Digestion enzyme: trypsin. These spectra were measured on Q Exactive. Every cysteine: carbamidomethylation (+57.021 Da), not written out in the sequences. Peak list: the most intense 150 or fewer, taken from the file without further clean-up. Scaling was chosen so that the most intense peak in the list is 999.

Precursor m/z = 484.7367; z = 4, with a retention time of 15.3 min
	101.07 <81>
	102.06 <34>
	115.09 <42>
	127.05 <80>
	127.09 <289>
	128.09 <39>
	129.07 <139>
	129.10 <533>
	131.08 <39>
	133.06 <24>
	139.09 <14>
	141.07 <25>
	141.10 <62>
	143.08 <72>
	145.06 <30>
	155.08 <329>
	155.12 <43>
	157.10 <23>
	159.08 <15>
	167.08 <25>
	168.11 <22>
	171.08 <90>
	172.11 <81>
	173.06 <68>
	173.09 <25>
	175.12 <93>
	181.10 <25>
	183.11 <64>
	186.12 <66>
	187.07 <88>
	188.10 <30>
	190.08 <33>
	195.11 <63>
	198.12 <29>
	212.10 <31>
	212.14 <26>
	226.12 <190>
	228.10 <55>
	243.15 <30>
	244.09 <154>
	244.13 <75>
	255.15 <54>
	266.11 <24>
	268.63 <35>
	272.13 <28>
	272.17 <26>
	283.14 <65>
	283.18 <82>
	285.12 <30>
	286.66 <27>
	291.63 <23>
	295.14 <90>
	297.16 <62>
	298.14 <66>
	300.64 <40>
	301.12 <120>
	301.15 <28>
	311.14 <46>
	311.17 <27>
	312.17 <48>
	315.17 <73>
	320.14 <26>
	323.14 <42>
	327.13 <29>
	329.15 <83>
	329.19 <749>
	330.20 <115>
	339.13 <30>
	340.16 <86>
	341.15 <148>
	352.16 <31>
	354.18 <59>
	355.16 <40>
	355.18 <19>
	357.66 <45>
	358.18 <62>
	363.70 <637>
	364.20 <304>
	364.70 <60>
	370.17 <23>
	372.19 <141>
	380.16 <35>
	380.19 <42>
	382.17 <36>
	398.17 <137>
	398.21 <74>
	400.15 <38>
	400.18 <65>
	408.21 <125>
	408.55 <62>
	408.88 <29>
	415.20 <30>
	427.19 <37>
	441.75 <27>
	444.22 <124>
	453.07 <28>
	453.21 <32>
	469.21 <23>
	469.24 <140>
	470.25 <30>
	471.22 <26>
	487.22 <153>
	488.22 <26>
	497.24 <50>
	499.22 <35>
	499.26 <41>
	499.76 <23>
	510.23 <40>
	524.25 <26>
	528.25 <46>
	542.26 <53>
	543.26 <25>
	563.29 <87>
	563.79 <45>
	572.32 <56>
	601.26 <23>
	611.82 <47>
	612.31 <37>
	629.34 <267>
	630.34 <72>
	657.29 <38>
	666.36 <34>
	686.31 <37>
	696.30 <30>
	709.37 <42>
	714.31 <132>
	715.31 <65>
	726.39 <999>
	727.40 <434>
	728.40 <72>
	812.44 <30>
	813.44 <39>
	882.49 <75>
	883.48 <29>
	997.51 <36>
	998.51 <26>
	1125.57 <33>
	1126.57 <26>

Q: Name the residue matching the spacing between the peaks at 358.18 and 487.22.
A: Observed 129.04, residue mass 129.04, matched to glutamate (E).

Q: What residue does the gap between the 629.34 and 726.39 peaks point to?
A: Observed 97.05, residue mass 97.05, matched to proline (P).

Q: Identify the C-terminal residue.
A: Arginine, i.e. R.

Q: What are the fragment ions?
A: 175.12 is y1 | 272.17 is y2 | 329.19 is y3 | 444.22 is y4 | 572.32 is y5 | 286.66 is y5++ | 629.34 is y6 | 726.39 is y7 | 363.70 is y7++ | 882.49 is y9 | 441.75 is y9++ | 997.51 is y10 | 499.26 is y10++ | 1125.57 is y12 | 563.29 is y12++ | 611.82 is y13++ | 408.21 is y13+++ | 173.06 is b2 | 301.15 is b3 | 358.18 is b4 | 487.22 is b5 | 300.64 is b6++ | 657.29 is b7 | 329.15 is b7++ | 714.31 is b8 | 357.66 is b8++ | 255.15 is y2-NH3 | 312.17 is y3-NH3 | 427.19 is y4-NH3 | 709.37 is y7-NH3 | 283.14 is b3-H2O | 340.16 is b4-H2O | 341.15 is b4-NH3 | 171.08 is b4-NH3++ | 469.21 is b5-H2O | 291.63 is b6-H2O++ | 320.14 is b7-H2O++ | 696.30 is b8-H2O | 145.06 is a2 | 686.31 is a8 | 101.07 is internal-GA-CO | 127.09 is internal-GP-CO | 129.07 is internal-GA | 129.10 is internal-GV-CO | 155.08 is internal-GP | 157.10 is internal-GV | 159.08 is internal-GE-CO | 186.12 is internal-KG | 187.07 is internal-GE | 212.10 is internal-GGP | 226.12 is internal-PGA | 228.10 is internal-P[+15.9949]GG | 244.09 is internal-GAD | 244.13 is internal-DK | 272.13 is internal-DGV | 283.18 is internal-PGK | 297.16 is internal-KGE-H2O | 301.12 is internal-GADG | 311.17 is internal-GVPG | 315.17 is internal-KGE | 382.17 is internal-P[+15.9949]GGPG | 398.17 is internal-PGADG | 398.21 is internal-PGKD | 453.21 is internal-P[+15.9949]GGPGA | 497.24 is internal-PGADGV | 102.06 is imm E | 128.09 is internal-GP-CO isotope | 330.20 is y3 isotope | 364.20 is y7++ isotope | 364.70 is y7++ 2nd isotope | 408.55 is y13+++ isotope | 408.88 is y13+++ 2nd isotope | 488.22 is b5 isotope | 499.76 is y10++ isotope | 563.79 is y12++ isotope | 612.31 is y13++ isotope | 630.34 is y6 isotope | 715.31 is b8 isotope | 727.40 is y7 isotope | 728.40 is y7 2nd isotope | 883.48 is y9 isotope | 998.51 is y10 isotope | 1126.57 is y12 isotope

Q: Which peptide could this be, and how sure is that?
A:
1. GDKGEP[+15.9949]GGPGADGVPGKDGPR: good

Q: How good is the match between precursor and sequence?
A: Calculation gives m/z 484.7343, hence an error of +4.9 ppm.